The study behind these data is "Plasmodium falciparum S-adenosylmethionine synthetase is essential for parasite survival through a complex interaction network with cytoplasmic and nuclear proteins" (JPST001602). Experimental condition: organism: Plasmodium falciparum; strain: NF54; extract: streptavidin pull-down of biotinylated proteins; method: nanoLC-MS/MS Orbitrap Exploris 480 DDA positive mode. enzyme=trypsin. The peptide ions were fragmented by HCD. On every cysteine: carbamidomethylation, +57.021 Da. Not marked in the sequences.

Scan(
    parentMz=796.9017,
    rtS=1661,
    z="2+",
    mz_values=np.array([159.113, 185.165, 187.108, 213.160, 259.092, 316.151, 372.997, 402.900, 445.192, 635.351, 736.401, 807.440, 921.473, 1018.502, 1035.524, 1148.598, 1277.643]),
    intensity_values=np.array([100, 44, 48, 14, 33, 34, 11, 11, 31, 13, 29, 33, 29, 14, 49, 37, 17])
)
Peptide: SVEELNNATNNFIK - 99%
Elemental formula: C68H109N19O25
Calculated monoisotopic mass: 1591.7842 Da
Intensity explained: 85%
Cleavages seen: 8 of 13
Neutral mass: 1591.789 Da
Fragment ions:
a2: 159.113
b2: 187.108
EE internal: 259.092
b3: 316.151
b4: 445.192
y5: 635.351
y6: 736.401
y7: 807.440
y8: 921.473
y9-17: 1018.502
y9: 1035.524
y10: 1148.598
y11: 1277.643